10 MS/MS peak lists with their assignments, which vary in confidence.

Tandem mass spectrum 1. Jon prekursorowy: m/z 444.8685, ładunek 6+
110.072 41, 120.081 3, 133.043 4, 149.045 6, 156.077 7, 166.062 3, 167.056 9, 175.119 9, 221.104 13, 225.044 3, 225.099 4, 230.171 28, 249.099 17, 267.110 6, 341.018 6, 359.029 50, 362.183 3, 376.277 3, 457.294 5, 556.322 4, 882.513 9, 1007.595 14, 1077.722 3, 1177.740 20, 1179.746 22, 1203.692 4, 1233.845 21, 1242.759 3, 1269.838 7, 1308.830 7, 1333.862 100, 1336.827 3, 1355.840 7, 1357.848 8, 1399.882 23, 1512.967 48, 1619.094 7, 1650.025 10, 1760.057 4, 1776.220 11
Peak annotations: 110.072 immonium H | 230.171 whole tag | 1007.595 b5 | 156.077 y1 | 133.043 immonium C(cam) | 120.081 immonium F
Proposed sequence: [TMT6plex]-TK[TMT6plex]FGDSHHSHAGGHC[Carbamidomethyl]GGC[Carbamidomethyl]C[Carbamidomethyl]H
Est. probability: 0.60
Could also be: another sequence or form (0.40)

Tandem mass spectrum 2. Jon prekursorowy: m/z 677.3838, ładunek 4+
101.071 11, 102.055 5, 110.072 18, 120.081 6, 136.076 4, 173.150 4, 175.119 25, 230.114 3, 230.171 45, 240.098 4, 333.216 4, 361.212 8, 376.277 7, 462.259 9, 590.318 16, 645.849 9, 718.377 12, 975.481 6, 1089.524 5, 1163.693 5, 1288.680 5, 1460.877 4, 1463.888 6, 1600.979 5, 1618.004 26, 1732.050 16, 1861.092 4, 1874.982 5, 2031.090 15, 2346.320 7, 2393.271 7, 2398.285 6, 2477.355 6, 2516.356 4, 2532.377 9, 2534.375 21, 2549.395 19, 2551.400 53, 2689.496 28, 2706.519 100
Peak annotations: 2706.519 parent | 230.171 whole tag | 1618.004 y9 | 175.119 y1 | 110.072 immonium H | 590.318 b3 | 1732.050 y10 | 718.377 b4 | 101.071 immonium Q | 462.259 b2 | 361.212 b1 | 2346.320 y15 | 120.081 immonium F | 975.481 b6 | 1163.693 y7 | 102.055 immonium E | 1089.524 b7 | 1600.979 y9-NH3 | 1861.092 y11 | 333.216 a1
Proposed sequence: [TMT6plex]-MTQQQENPK[TMT6plex]FLSHFK[TMT6plex]R
Est. probability: 0.99
Bond coverage: 9 of 15 | Protein: Protein flightless-1 homolog (FLII, Q13045) | Protein's organism: Homo sapiens | Residues whose order the peaks leave open: P8-K9, F10-K15

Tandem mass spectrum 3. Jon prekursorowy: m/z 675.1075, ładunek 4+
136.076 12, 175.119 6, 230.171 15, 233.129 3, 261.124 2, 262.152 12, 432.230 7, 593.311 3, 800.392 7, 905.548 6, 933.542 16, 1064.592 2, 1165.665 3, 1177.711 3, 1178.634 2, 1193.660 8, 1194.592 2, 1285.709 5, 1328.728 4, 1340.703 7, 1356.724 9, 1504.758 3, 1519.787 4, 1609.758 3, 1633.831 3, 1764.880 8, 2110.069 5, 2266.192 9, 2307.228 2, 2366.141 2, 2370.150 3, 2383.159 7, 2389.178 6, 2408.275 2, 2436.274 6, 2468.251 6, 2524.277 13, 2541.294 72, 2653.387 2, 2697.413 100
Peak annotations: 2697.413 parent | 933.542 b5 | 230.171 whole tag | 262.152 y2 | 136.076 immonium Y | 2266.192 y15 | 1356.724 b8 | 1764.880 y12 | 1193.660 b7 | 432.230 b2 | 2436.274 b15 | 175.119 y1 | 905.548 a5 | 1328.728 a8 | 1519.787 b9 | 1633.831 b10 | 1165.665 a7 | 1504.758 y10 | 1178.634 y8 | 1064.592 y7 | 2408.275 a15 | 2307.228 b14
Proposed sequence: [TMT6plex]-SDSGK[TMT6plex]PYYYNSQTK[TMT6plex]ESR
Est. probability: 0.99
Bond coverage: 9 of 16 | Protein: Pre-mRNA-processing factor 40 homolog A (PRPF40A, O75400) | Protein's organism: Homo sapiens | Residues whose order the peaks leave open: S1-D2, S3-K5, P6-Y7, S11-K14

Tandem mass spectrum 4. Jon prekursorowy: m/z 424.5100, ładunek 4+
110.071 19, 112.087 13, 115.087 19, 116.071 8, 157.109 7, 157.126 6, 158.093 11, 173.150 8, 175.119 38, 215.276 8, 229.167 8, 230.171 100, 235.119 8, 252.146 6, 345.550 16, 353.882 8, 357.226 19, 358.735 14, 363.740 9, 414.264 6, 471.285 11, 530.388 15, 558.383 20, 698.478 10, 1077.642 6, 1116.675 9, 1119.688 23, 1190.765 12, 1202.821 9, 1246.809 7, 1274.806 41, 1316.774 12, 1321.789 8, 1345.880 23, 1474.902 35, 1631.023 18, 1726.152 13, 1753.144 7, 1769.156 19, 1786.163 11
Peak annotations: 230.171 whole tag | 1274.806 b5 | 175.119 y1 | 357.226 y3-CH4SO | 112.087 immonium R-NH3 | 158.093 y1-NH3 | 157.109 y1-H2O | 1246.809 a5
Proposed sequence: [TMT6plex]-K[TMT6plex]K[TMT6plex]QSDVM[Oxidation]R
Est. probability: 0.90
Bond coverage: 2 of 7 | Protein: Large ribosomal subunit protein eL15 (RPL15, P61313) | Protein's organism: Homo sapiens | Residues whose order the peaks leave open: K1-D5, V6-M7

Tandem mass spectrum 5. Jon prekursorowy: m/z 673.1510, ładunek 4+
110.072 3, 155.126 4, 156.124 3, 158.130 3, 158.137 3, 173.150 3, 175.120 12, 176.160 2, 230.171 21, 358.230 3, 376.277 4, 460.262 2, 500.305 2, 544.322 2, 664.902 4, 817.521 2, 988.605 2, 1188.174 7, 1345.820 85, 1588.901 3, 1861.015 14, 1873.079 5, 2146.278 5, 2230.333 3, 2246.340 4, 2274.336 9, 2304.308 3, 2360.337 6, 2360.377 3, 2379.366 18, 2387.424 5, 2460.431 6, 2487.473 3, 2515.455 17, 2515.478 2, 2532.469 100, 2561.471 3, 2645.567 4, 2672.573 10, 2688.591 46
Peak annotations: 230.171 whole tag | 175.120 y1 | 2274.336 b11 | 2146.278 b10 | 1873.079 y11 | 2387.424 b12 | 2246.340 a11 | 2487.473 a13 | 2230.333 y12 | 2515.478 b13 | 817.521 b3 | 544.322 y4 | 460.262 b2
Proposed sequence: [TMT6plex]-TEK[TMT6plex]PK[TMT6plex]MK[TMT6plex]QEEQLQR
Est. probability: 0.90
Bond coverage: 6 of 13 | Protein: Galactosylgalactosylxylosylprotein 3-beta-glucuronosyltransferase 3 (B3GAT3, O94766) | Protein's organism: Homo sapiens | Residues whose order the peaks leave open: T1-E2, P4-E10

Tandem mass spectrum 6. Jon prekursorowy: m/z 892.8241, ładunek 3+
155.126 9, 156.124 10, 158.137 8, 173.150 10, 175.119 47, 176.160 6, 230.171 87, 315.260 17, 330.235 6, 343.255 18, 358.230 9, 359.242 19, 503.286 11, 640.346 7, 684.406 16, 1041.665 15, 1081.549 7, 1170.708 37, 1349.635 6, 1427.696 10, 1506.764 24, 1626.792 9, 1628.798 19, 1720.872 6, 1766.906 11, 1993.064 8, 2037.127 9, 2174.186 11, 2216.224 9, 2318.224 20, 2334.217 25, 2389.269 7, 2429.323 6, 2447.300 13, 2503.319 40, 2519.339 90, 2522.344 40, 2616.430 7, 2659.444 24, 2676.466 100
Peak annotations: 2676.466 parent | 230.171 whole tag | 175.119 y1 | 1170.708 y8 | 2334.217 y15 | 1506.764 b8 | 2318.224 b13 | 359.242 y3 | 343.255 b1 | 315.260 a1 | 684.406 y6 | 1041.665 y7 | 2174.186 y14 | 503.286 b2 | 2037.127 y13 | 1993.064 b10 | 640.346 b3 | 2389.269 b14
Proposed sequence: [TMT6plex]-IC[Carbamidomethyl]HC[Carbamidomethyl]FSK[TMT6plex]DEK[TMT6plex]PVEAIR
Est. probability: 0.99
Bond coverage: 9 of 15 | Protein: DnaJ homolog subfamily C member 3 (DNAJC3, Q13217) | Protein's organism: Homo sapiens | Residues whose order the peaks leave open: C4-D8, P11-E13

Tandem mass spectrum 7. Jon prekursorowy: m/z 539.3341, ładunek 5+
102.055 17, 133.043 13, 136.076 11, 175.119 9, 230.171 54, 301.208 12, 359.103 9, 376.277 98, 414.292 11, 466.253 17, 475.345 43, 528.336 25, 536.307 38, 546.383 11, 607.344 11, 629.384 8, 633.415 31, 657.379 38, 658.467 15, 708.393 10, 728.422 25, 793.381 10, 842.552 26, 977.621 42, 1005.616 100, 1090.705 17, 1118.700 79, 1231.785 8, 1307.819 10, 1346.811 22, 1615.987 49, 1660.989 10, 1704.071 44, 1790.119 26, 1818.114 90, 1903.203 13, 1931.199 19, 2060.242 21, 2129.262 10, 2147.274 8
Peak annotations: 1005.616 b5 | 376.277 y1 | 1818.114 b10 | 1118.700 b6 | 230.171 whole tag | 1704.071 b9 | 475.345 y2 | 977.621 a5 | 633.415 y4 | 842.552 b4 | 1790.119 a10 | 1346.811 b8 | 2060.242 b12 | 1931.199 b11 | 1090.705 a6 | 102.055 immonium E | 658.467 b2 | 1903.203 a11 | 301.208 b1 | 546.383 y3 | 136.076 immonium Y | 2129.262 b13-H2O | 1231.785 b7 | 2147.274 b13
Proposed sequence: [TMT6plex]-AK[TMT6plex]PSYLIDK[TMT6plex]NLESAVK[TMT6plex]
Est. probability: 0.99
Bond coverage: 14 of 15 | Protein: Nck-associated protein 1 (NCKAP1, Q9Y2A7) | Protein's organism: Homo sapiens | Residues whose order the peaks leave open: P3-S4

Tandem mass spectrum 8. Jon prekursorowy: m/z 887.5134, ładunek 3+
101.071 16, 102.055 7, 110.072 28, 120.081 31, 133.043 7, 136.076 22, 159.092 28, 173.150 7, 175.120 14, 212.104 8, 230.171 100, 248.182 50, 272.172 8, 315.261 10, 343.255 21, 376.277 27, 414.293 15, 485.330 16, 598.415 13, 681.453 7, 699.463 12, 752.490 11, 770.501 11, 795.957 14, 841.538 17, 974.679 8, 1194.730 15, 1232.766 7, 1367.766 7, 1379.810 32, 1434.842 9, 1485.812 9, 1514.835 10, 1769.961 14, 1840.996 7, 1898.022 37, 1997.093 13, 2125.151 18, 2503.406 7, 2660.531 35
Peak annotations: 230.171 whole tag | 2660.531 parent | 376.277 y1 | 343.255 b1 | 841.538 b7 | 485.330 b3 | 101.071 immonium Q | 414.293 b2 | 598.415 b4 | 699.463 b5 | 770.501 b6 | 752.490 b6-H2O | 315.261 a1 | 1434.842 y8 | 974.679 y4 | 681.453 b5-H2O | 1232.766 y6 | 102.055 immonium E
Proposed sequence: [TMT6plex]-LAALTAAQQEAMEELQK[TMT6plex]K[TMT6plex]
Est. probability: 0.99
Bond coverage: 11 of 17 | Protein: S phase cyclin A-associated protein in the endoplasmic reticulum (SCAPER, Q9BY12) | Protein's organism: Homo sapiens | Residues whose order the peaks leave open: Q8-E10, A11-M12, L15-K17

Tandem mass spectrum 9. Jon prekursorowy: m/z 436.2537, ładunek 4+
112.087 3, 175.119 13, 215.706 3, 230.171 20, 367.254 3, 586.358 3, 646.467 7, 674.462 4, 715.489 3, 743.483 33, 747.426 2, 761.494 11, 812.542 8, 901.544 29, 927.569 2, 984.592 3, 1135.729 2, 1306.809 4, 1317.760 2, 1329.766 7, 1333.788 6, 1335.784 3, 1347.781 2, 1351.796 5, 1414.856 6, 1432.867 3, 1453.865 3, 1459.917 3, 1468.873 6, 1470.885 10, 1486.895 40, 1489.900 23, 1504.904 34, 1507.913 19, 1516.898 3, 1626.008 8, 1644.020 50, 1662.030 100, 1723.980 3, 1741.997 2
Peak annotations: 743.483 b3-H3PO4 | 901.544 y6 | 230.171 whole tag | 175.119 y1 | 646.467 a2 | 674.462 b2 | 112.087 immonium R-NH3 | 984.592 b6-H3PO4 | 1741.997 parent | 927.569 b5-H3PO4
Proposed sequence: [TMT6plex]-SK[TMT6plex]S[Phospho]PSGQK[TMT6plex]R
Est. probability: 0.90
Could also be: [TMT6plex]-SK[TMT6plex]SPS[Phospho]GQK[TMT6plex]R (0.10)
Bond coverage: 3 of 8 | Protein: RNA-binding protein 12 (RBM12, Q9NTZ6) | Protein's organism: Homo sapiens | Residues whose order the peaks leave open: S1-K2, P4-K8

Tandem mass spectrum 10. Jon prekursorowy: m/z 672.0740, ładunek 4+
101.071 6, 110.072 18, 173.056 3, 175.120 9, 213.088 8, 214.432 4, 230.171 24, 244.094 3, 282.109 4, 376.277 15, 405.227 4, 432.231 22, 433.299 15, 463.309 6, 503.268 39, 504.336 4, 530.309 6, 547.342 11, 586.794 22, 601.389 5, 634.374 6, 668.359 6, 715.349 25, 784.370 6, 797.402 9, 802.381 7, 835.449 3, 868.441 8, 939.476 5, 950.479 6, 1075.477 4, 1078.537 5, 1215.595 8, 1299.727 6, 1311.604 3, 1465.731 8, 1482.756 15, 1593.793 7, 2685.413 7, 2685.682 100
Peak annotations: 503.268 b3 | 715.349 b5 | 230.171 whole tag | 432.231 b2 | 110.072 immonium H | 376.277 y1 | 433.299 y2 | 1482.756 y12 | 547.342 y3 | 797.402 y13-NH3^2 | 1465.731 y12-NH3 | 1215.595 y9 | 213.088 internal-PD | 1593.793 y13-NH3 | 802.381 b6 | 101.071 immonium Q | 634.374 y4 | 784.370 b6-H2O | 950.479 y7 | 1078.537 y8 | 1075.477 b9 | 405.227 internal-PGLH | 244.094 internal-DQ | 835.449 y6 | 173.056 internal-GD
Proposed sequence: [TMT6plex]-SDAPDSTGDQPGLHQDNSSNGK[TMT6plex]
Est. probability: 0.99
Bond coverage: 14 of 21 | Protein: Transcription intermediary factor 1-alpha (TRIM24, O15164) | Protein's organism: Homo sapiens | Residues whose order the peaks leave open: S1-D2, P4-D5, T7-D9, P11-L13, N17-S18

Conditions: In terms of species, the sample is from Homo sapiens. Human iPSC-derived alveolar epithelial type 2 cells (iAEC2s) engineered with a doxycycline-inducible oncogenic KRAS G12D cassette were used to model the earliest events of lung adenocarcinoma initiation. Dox-exposed and vehicle-exposed cells were compared by TMT-labelled deep proteomics and phosphoproteomics; all eight samples were pooled in one TMT set, so every run holds both conditions. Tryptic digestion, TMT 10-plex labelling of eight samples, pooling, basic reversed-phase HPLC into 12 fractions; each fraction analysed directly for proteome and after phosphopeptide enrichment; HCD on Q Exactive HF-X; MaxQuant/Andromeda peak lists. Digested with trypsin. The mass spectrometer was Q Exactive HF-X. Fragment peaks have been charge-reduced to 1+ wherever their charge could be determined.